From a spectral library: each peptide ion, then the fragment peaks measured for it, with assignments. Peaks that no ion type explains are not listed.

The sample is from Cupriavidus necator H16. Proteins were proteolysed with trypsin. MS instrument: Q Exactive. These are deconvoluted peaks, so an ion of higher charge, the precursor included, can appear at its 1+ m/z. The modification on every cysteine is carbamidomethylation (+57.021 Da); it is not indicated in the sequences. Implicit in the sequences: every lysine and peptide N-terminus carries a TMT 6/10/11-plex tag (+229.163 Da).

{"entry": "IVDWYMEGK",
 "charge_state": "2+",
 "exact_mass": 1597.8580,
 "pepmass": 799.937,
 "data": [[136.076, 10, "imm Y"], [159.092, 8, "imm W"], [230.171, 100, "tag ion"], [315.261, 24, "a1"], [343.256, 34, "b1"], [376.277, 23, "y1"], [433.299, 27, "y2"], [442.324, 12, "b2"], [557.351, 45, "b3"], [562.342, 14, "y3"], [693.382, 14, "y4"], [715.433, 5, "a4"], [743.430, 10, "b4"], [856.445, 12, "y5"], [906.492, 9, "b5"], [1037.533, 5, "b6"], [1042.524, 18, "y6"], [1157.550, 8, "y7"], [1166.573, 5, "b7"], [1256.620, 11, "y8"]]}
Conf.: confident

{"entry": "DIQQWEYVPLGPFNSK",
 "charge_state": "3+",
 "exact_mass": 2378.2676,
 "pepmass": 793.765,
 "data": [[101.072, 23, "imm Q"], [102.056, 27, "imm E"], [120.082, 72, "imm F"], [136.077, 93, "imm Y"], [155.083, 17, "int(GP)"], [159.093, 75, "imm W"], [183.150, 33, "int(PL-CO)"], [211.145, 16, "int(PL)"], [230.172, 77, "tag ion"], [268.167, 17, "int(PLG)"], [345.199, 16, "b1"], [376.278, 57, "y1"], [458.283, 23, "b2"], [463.310, 31, "y2"], [577.354, 34, "y3"], [586.343, 56, "b3"], [714.400, 98, "b4"], [821.476, 63, "y5"], [878.497, 40, "y6"], [900.474, 34, "b5"], [973.564, 38, "y7-H2O"], [1029.524, 99, "b6"], [1088.634, 100, "y8"]]}
Conf.: confident

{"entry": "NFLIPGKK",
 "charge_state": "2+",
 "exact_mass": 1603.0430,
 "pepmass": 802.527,
 "data": [[120.082, 4, "imm F"], [230.172, 46, "tag ion"], [316.220, 3, "a1"], [344.215, 11, "b1"], [376.278, 15, "y1"], [463.288, 6, "a2"], [491.283, 17, "b2"], [576.373, 5, "a3"], [604.368, 30, "b3"], [689.456, 3, "a4"], [717.452, 22, "b4"], [887.610, 62, "y4"], [1000.693, 8, "y5"], [1113.776, 3, "y6"], [1604.053, 100, "prec"]]}
Conf.: confident